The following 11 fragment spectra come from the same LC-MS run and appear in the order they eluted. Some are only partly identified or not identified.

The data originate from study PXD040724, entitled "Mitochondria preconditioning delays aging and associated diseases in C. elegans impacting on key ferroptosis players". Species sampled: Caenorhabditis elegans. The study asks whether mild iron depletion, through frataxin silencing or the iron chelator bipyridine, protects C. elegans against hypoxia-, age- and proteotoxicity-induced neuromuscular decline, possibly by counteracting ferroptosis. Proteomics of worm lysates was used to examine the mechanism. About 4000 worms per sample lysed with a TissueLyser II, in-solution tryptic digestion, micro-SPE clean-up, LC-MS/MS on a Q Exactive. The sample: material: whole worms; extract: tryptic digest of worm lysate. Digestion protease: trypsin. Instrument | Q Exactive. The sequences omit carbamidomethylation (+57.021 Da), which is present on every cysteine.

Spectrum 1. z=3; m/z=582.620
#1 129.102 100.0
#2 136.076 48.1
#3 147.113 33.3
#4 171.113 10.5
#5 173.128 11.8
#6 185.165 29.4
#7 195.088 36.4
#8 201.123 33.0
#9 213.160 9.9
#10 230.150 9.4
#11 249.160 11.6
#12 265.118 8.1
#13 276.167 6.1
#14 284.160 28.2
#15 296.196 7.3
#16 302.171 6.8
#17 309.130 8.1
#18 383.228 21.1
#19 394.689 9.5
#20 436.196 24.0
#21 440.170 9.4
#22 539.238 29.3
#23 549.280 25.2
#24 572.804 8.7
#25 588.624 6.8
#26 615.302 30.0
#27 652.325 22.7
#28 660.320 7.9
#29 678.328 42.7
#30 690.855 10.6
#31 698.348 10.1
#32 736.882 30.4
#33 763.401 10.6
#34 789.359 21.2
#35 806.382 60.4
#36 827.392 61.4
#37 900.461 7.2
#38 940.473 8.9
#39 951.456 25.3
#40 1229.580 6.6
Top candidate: SERVPEEIQEICTR
Match confidence: 99%
Labelled peaks:
#1 129.102 100.0 (n/a)
#2 136.076 48.1 (n/a)
#3 147.113 33.3 (n/a)
#4 171.113 10.5 (n/a)
#5 173.128 11.8 (n/a)
#6 185.165 29.4 (n/a)
#7 195.088 36.4 (n/a)
#8 201.123 33.0 (n/a)
#9 213.160 9.9 (n/a)
#10 230.150 9.4 (n/a)
#11 249.160 11.6 (n/a)
#12 265.118 8.1 (n/a)
#13 276.167 6.1 (y2)
#14 284.160 28.2 (n/a)
#15 296.196 7.3 (n/a)
#16 302.171 6.8 (n/a)
#17 309.130 8.1 (n/a)
#18 383.228 21.1 (n/a)
#19 394.689 9.5 (y6-H2O++)
#20 436.196 24.0 (y3)
#21 440.170 9.4 (n/a)
#22 539.238 29.3 (n/a)
#23 549.280 25.2 (y4)
#24 572.804 8.7 (n/a)
#25 588.624 6.8 (n/a)
#26 615.302 30.0 (n/a)
#27 652.325 22.7 (n/a)
#28 660.320 7.9 (y5-H2O)
#29 678.328 42.7 (y5)
#30 690.855 10.6 (n/a)
#31 698.348 10.1 (b6)
#32 736.882 30.4 (n/a)
#33 763.401 10.6 (n/a)
#34 789.359 21.2 (y6-NH3)
#35 806.382 60.4 (y6)
#36 827.392 61.4 (b7)
#37 900.461 7.2 (n/a)
#38 940.473 8.9 (b8)
#39 951.456 25.3 (n/a)
#40 1229.580 6.6 (n/a)
Another precursor seems to contribute: GHNMVLVTKDPTMHAEMTAIK, charge 4, m/z 581.79; its peaks: 147.113: y1 | 195.088: b2 | 309.130: b3 | 440.170: b4 | 539.238: b5 | 652.325: b6 | 763.401: y7 | 900.461: y8

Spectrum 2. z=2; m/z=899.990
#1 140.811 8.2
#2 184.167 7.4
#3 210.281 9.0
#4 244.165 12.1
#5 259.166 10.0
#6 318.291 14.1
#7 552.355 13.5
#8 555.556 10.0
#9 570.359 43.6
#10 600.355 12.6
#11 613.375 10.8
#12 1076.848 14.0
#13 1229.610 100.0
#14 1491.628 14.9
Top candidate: ISQKLPANFSPTAAEPK
Match confidence: 60%
Labelled peaks:
#1 140.811 8.2 (n/a)
#2 184.167 7.4 (n/a)
#3 210.281 9.0 (n/a)
#4 244.165 12.1 (y2)
#5 259.166 10.0 (n/a)
#6 318.291 14.1 (n/a)
#7 552.355 13.5 (b5-H2O)
#8 555.556 10.0 (n/a)
#9 570.359 43.6 (b5)
#10 600.355 12.6 (n/a)
#11 613.375 10.8 (n/a)
#12 1076.848 14.0 (n/a)
#13 1229.610 100.0 (y12)
#14 1491.628 14.9 (n/a)

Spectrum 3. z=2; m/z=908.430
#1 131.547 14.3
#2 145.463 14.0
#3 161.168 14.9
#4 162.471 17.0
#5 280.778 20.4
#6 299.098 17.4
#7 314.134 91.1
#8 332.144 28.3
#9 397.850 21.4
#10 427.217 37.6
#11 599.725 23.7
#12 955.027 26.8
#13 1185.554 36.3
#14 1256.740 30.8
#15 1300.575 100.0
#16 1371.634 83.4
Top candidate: ETTLADGGTYTCIATNK
Match confidence: 90%
Labelled peaks:
#1 131.547 14.3 (n/a)
#2 145.463 14.0 (n/a)
#3 161.168 14.9 (n/a)
#4 162.471 17.0 (n/a)
#5 280.778 20.4 (n/a)
#6 299.098 17.4 (n/a)
#7 314.134 91.1 (b3-H2O)
#8 332.144 28.3 (b3)
#9 397.850 21.4 (n/a)
#10 427.217 37.6 (b4-H2O)
#11 599.725 23.7 (n/a)
#12 955.027 26.8 (n/a)
#13 1185.554 36.3 (y11)
#14 1256.740 30.8 (n/a)
#15 1300.575 100.0 (y12)
#16 1371.634 83.4 (y13)

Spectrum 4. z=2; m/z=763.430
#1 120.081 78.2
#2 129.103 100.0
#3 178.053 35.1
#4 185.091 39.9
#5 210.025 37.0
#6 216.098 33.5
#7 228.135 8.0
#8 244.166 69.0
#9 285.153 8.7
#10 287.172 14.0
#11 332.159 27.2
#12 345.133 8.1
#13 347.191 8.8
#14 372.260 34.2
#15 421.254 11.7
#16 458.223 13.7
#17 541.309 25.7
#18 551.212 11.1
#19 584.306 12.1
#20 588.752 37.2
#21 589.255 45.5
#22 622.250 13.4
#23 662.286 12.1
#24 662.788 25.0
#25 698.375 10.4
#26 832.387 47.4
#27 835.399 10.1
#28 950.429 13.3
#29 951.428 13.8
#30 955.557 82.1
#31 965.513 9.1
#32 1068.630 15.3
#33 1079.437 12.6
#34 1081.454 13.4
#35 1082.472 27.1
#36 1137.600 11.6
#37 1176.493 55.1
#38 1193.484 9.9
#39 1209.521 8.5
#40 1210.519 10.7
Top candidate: LTDQLGGDLAAVKPK
Match confidence: 90%
Labelled peaks:
#1 120.081 78.2 (n/a)
#2 129.103 100.0 (y1-H2O)
#3 178.053 35.1 (n/a)
#4 185.091 39.9 (n/a)
#5 210.025 37.0 (n/a)
#6 216.098 33.5 (n/a)
#7 228.135 8.0 (internal LGG)
#8 244.166 69.0 (y2)
#9 285.153 8.7 (n/a)
#10 287.172 14.0 (n/a)
#11 332.159 27.2 (n/a)
#12 345.133 8.1 (n/a)
#13 347.191 8.8 (n/a)
#14 372.260 34.2 (y3)
#15 421.254 11.7 (y8++)
#16 458.223 13.7 (b4)
#17 541.309 25.7 (n/a)
#18 551.212 11.1 (n/a)
#19 584.306 12.1 (n/a)
#20 588.752 37.2 (n/a)
#21 589.255 45.5 (n/a)
#22 622.250 13.4 (n/a)
#23 662.286 12.1 (n/a)
#24 662.788 25.0 (n/a)
#25 698.375 10.4 (y14-NH3++)
#26 832.387 47.4 (n/a)
#27 835.399 10.1 (n/a)
#28 950.429 13.3 (n/a)
#29 951.428 13.8 (n/a)
#30 955.557 82.1 (y10)
#31 965.513 9.1 (n/a)
#32 1068.630 15.3 (y11)
#33 1079.437 12.6 (n/a)
#34 1081.454 13.4 (n/a)
#35 1082.472 27.1 (n/a)
#36 1137.600 11.6 (b12-NH3)
#37 1176.493 55.1 (n/a)
#38 1193.484 9.9 (n/a)
#39 1209.521 8.5 (n/a)
#40 1210.519 10.7 (n/a)
Another precursor seems to contribute: SAGVQMDNNADVFR, charge 2, m/z 762.35; its peaks: 216.098: b3 | 835.399: y7 | 950.429: y8 | 1209.521: y10

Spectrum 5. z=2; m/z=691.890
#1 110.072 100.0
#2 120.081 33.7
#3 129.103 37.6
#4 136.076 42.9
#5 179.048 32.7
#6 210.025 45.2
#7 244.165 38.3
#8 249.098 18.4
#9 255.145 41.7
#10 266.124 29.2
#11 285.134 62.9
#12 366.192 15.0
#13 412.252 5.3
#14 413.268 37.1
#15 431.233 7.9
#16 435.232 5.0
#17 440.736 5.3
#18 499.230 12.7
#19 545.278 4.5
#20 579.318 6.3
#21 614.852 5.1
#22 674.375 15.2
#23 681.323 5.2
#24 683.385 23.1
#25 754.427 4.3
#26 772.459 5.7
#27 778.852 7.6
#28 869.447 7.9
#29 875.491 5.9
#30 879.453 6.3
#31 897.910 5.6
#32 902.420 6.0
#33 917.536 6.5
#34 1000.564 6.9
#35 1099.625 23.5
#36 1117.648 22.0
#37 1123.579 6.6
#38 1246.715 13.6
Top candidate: HQSLLAQTMLIK
Match confidence: 90%
Labelled peaks:
#1 110.072 100.0 (H immonium)
#2 120.081 33.7 (n/a)
#3 129.103 37.6 (n/a)
#4 136.076 42.9 (n/a)
#5 179.048 32.7 (n/a)
#6 210.025 45.2 (n/a)
#7 244.165 38.3 (n/a)
#8 249.098 18.4 (b2-NH3)
#9 255.145 41.7 (n/a)
#10 266.124 29.2 (b2)
#11 285.134 62.9 (n/a)
#12 366.192 15.0 (n/a)
#13 412.252 5.3 (n/a)
#14 413.268 37.1 (n/a)
#15 431.233 7.9 (b8-H2O++)
#16 435.232 5.0 (n/a)
#17 440.736 5.3 (n/a)
#18 499.230 12.7 (n/a)
#19 545.278 4.5 (n/a)
#20 579.318 6.3 (b5)
#21 614.852 5.1 (n/a)
#22 674.375 15.2 (n/a)
#23 681.323 5.2 (n/a)
#24 683.385 23.1 (n/a)
#25 754.427 4.3 (n/a)
#26 772.459 5.7 (n/a)
#27 778.852 7.6 (n/a)
#28 869.447 7.9 (n/a)
#29 875.491 5.9 (n/a)
#30 879.453 6.3 (b8)
#31 897.910 5.6 (n/a)
#32 902.420 6.0 (n/a)
#33 917.536 6.5 (y8)
#34 1000.564 6.9 (n/a)
#35 1099.625 23.5 (n/a)
#36 1117.648 22.0 (y10)
#37 1123.579 6.6 (b10)
#38 1246.715 13.6 (n/a)

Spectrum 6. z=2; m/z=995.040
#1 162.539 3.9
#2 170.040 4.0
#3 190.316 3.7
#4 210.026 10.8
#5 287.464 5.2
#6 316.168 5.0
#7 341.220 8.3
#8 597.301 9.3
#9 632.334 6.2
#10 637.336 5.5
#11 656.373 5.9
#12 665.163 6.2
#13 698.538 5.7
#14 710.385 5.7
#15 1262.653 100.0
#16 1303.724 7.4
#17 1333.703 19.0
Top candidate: AMILNLAPSASSNATTTVVK
Match confidence: 60%
Labelled peaks:
#1 162.539 3.9 (n/a)
#2 170.040 4.0 (n/a)
#3 190.316 3.7 (n/a)
#4 210.026 10.8 (n/a)
#5 287.464 5.2 (n/a)
#6 316.168 5.0 (b3)
#7 341.220 8.3 (internal ILN)
#8 597.301 9.3 (n/a)
#9 632.334 6.2 (n/a)
#10 637.336 5.5 (n/a)
#11 656.373 5.9 (b6)
#12 665.163 6.2 (n/a)
#13 698.538 5.7 (n/a)
#14 710.385 5.7 (b7-NH3)
#15 1262.653 100.0 (y13)
#16 1303.724 7.4 (n/a)
#17 1333.703 19.0 (y14)

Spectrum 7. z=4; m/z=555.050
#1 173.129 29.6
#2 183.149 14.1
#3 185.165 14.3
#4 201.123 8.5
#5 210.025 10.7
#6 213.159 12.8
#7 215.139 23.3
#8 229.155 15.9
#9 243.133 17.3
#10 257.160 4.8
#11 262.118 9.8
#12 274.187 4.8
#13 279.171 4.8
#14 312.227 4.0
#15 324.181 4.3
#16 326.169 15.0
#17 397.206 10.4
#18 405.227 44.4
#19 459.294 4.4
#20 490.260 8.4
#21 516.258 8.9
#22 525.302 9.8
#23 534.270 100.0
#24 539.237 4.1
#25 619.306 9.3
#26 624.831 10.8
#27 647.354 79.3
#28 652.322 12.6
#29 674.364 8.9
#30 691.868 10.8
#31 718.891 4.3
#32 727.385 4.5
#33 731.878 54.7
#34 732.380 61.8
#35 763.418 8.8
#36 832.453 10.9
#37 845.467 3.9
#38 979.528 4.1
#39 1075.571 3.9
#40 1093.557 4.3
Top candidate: ELVDKYAQKPIDAVIEMVR
Match confidence: 90%
Labelled peaks:
#1 173.129 29.6 (n/a)
#2 183.149 14.1 (n/a)
#3 185.165 14.3 (internal LV-CO)
#4 201.123 8.5 (n/a)
#5 210.025 10.7 (n/a)
#6 213.159 12.8 (internal LV)
#7 215.139 23.3 (a2)
#8 229.155 15.9 (n/a)
#9 243.133 17.3 (b2)
#10 257.160 4.8 (y2-NH3)
#11 262.118 9.8 (n/a)
#12 274.187 4.8 (y2)
#13 279.171 4.8 (n/a)
#14 312.227 4.0 (n/a)
#15 324.181 4.3 (y5++)
#16 326.169 15.0 (internal PID)
#17 397.206 10.4 (internal PIDA)
#18 405.227 44.4 (y3)
#19 459.294 4.4 (n/a)
#20 490.260 8.4 (n/a)
#21 516.258 8.9 (y4-H2O)
#22 525.302 9.8 (n/a)
#23 534.270 100.0 (y4)
#24 539.237 4.1 (n/a)
#25 619.306 9.3 (n/a)
#26 624.831 10.8 (n/a)
#27 647.354 79.3 (y5)
#28 652.322 12.6 (n/a)
#29 674.364 8.9 (n/a)
#30 691.868 10.8 (b12-H2O++)
#31 718.891 4.3 (n/a)
#32 727.385 4.5 (b13-H2O++)
#33 731.878 54.7 (n/a)
#34 732.380 61.8 (n/a)
#35 763.418 8.8 (n/a)
#36 832.453 10.9 (n/a)
#37 845.467 3.9 (n/a)
#38 979.528 4.1 (y17-NH3++)
#39 1075.571 3.9 (b9)
#40 1093.557 4.3 (n/a)
Another precursor seems to contribute: CHAAVIPALLESLDR, charge 3, m/z 555.63; its peaks: 490.260: y4 | 539.237: b5 | 619.306: y5 | 652.322: b6 | 845.467: y7

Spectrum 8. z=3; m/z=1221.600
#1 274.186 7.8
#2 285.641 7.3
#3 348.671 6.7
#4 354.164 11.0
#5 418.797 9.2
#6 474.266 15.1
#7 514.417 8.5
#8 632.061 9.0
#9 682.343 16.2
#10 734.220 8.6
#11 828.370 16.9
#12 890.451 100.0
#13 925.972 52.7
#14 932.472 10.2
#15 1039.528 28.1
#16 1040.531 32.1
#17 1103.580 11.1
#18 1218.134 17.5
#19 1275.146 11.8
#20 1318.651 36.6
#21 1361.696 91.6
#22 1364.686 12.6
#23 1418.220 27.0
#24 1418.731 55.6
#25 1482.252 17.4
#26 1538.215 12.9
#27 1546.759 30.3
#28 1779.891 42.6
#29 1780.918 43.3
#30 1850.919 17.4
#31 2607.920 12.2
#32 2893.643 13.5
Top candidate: EIEAEQQLSSDNLQGAVAPTFAGFQVTNKDAEVR
Match confidence: 90%
Labelled peaks:
#1 274.186 7.8 (y2)
#2 285.641 7.3 (n/a)
#3 348.671 6.7 (n/a)
#4 354.164 11.0 (b3-H2O)
#5 418.797 9.2 (n/a)
#6 474.266 15.1 (y4)
#7 514.417 8.5 (n/a)
#8 632.061 9.0 (n/a)
#9 682.343 16.2 (y12++)
#10 734.220 8.6 (n/a)
#11 828.370 16.9 (b7)
#12 890.451 100.0 (y16++)
#13 925.972 52.7 (y17++)
#14 932.472 10.2 (y8)
#15 1039.528 28.1 (y20++)
#16 1040.531 32.1 (n/a)
#17 1103.580 11.1 (y21++)
#18 1218.134 17.5 (n/a)
#19 1275.146 11.8 (n/a)
#20 1318.651 36.6 (n/a)
#21 1361.696 91.6 (y26++)
#22 1364.686 12.6 (n/a)
#23 1418.220 27.0 (y27++)
#24 1418.731 55.6 (y27++ 13C)
#25 1482.252 17.4 (y28++)
#26 1538.215 12.9 (n/a)
#27 1546.759 30.3 (n/a)
#28 1779.891 42.6 (y16)
#29 1780.918 43.3 (n/a)
#30 1850.919 17.4 (y17)
#31 2607.920 12.2 (n/a)
#32 2893.643 13.5 (n/a)

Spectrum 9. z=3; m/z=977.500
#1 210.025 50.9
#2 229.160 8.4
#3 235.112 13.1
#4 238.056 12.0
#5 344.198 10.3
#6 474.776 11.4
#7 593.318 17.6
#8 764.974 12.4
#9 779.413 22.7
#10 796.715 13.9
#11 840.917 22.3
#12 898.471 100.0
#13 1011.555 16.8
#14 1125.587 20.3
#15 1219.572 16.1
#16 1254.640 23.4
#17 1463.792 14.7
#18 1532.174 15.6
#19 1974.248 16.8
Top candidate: MKSFVSVPQNSDFPIQNLPYGVFSTK
Match confidence: 60%
Labelled peaks:
#1 210.025 50.9 (n/a)
#2 229.160 8.4 (n/a)
#3 235.112 13.1 (n/a)
#4 238.056 12.0 (n/a)
#5 344.198 10.3 (n/a)
#6 474.776 11.4 (n/a)
#7 593.318 17.6 (b5)
#8 764.974 12.4 (n/a)
#9 779.413 22.7 (b7)
#10 796.715 13.9 (n/a)
#11 840.917 22.3 (n/a)
#12 898.471 100.0 (y8)
#13 1011.555 16.8 (y9)
#14 1125.587 20.3 (y10)
#15 1219.572 16.1 (n/a)
#16 1254.640 23.4 (n/a)
#17 1463.792 14.7 (y13)
#18 1532.174 15.6 (n/a)
#19 1974.248 16.8 (n/a)

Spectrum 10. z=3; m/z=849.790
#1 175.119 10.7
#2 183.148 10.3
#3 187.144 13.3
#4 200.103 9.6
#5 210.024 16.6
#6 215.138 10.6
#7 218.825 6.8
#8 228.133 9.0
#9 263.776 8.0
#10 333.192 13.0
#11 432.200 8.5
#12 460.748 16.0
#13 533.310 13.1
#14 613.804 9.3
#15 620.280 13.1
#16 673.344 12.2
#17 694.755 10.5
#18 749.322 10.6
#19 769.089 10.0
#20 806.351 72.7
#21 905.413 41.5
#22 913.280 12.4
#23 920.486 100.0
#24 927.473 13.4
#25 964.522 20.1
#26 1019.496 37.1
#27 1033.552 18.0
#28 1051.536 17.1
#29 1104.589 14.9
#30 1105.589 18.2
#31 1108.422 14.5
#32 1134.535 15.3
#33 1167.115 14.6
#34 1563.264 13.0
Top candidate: TILLDSLDRMDAVAIPEGYVLSR
Match confidence: 90%
Labelled peaks:
#1 175.119 10.7 (y1)
#2 183.148 10.3 (n/a)
#3 187.144 13.3 (a2)
#4 200.103 9.6 (n/a)
#5 210.024 16.6 (n/a)
#6 215.138 10.6 (b2)
#7 218.825 6.8 (n/a)
#8 228.133 9.0 (n/a)
#9 263.776 8.0 (n/a)
#10 333.192 13.0 (n/a)
#11 432.200 8.5 (n/a)
#12 460.748 16.0 (y8++)
#13 533.310 13.1 (n/a)
#14 613.804 9.3 (n/a)
#15 620.280 13.1 (n/a)
#16 673.344 12.2 (n/a)
#17 694.755 10.5 (n/a)
#18 749.322 10.6 (n/a)
#19 769.089 10.0 (n/a)
#20 806.351 72.7 (n/a)
#21 905.413 41.5 (n/a)
#22 913.280 12.4 (n/a)
#23 920.486 100.0 (y8)
#24 927.473 13.4 (b17++)
#25 964.522 20.1 (n/a)
#26 1019.496 37.1 (n/a)
#27 1033.552 18.0 (y9)
#28 1051.536 17.1 (n/a)
#29 1104.589 14.9 (y10)
#30 1105.589 18.2 (y10 13C)
#31 1108.422 14.5 (n/a)
#32 1134.535 15.3 (n/a)
#33 1167.115 14.6 (y21++)
#34 1563.264 13.0 (n/a)

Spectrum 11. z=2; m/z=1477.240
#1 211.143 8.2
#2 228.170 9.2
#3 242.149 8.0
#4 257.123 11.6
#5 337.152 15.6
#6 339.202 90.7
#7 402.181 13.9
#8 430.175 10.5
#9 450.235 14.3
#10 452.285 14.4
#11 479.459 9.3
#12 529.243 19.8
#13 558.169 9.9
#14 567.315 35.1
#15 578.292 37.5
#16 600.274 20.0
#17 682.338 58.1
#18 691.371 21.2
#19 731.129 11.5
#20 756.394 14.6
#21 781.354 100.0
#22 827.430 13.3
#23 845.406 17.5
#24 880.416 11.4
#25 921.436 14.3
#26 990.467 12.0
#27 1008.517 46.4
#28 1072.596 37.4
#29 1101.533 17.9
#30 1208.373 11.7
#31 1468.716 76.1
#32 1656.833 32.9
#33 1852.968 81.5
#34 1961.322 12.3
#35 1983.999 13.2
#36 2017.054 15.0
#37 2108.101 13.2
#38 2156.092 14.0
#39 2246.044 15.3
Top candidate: QQPLQLDDYPVSFVESVKVPTACVAY
Match confidence: 90%
Labelled peaks:
#1 211.143 8.2 (internal PL)
#2 228.170 9.2 (internal VK)
#3 242.149 8.0 (internal LQ)
#4 257.123 11.6 (b2)
#5 337.152 15.6 (b3-NH3)
#6 339.202 90.7 (internal QPL)
#7 402.181 13.9 (internal ACVA)
#8 430.175 10.5 (internal PTAC)
#9 450.235 14.3 (b4-NH3)
#10 452.285 14.4 (internal PLQL)
#11 479.459 9.3 (n/a)
#12 529.243 19.8 (internal PTACV)
#13 558.169 9.9 (n/a)
#14 567.315 35.1 (internal PLQLD)
#15 578.292 37.5 (b5-NH3)
#16 600.274 20.0 (n/a)
#17 682.338 58.1 (internal PLQLDD)
#18 691.371 21.2 (b6-NH3)
#19 731.129 11.5 (n/a)
#20 756.394 14.6 (n/a)
#21 781.354 100.0 (y7)
#22 827.430 13.3 (n/a)
#23 845.406 17.5 (n/a)
#24 880.416 11.4 (y8)
#25 921.436 14.3 (b8-NH3)
#26 990.467 12.0 (n/a)
#27 1008.517 46.4 (y9)
#28 1072.596 37.4 (n/a)
#29 1101.533 17.9 (b9)
#30 1208.373 11.7 (n/a)
#31 1468.716 76.1 (prec-NH3++)
#32 1656.833 32.9 (y15)
#33 1852.968 81.5 (y17)
#34 1961.322 12.3 (n/a)
#35 1983.999 13.2 (n/a)
#36 2017.054 15.0 (n/a)
#37 2108.101 13.2 (n/a)
#38 2156.092 14.0 (b19-NH3)
#39 2246.044 15.3 (y20)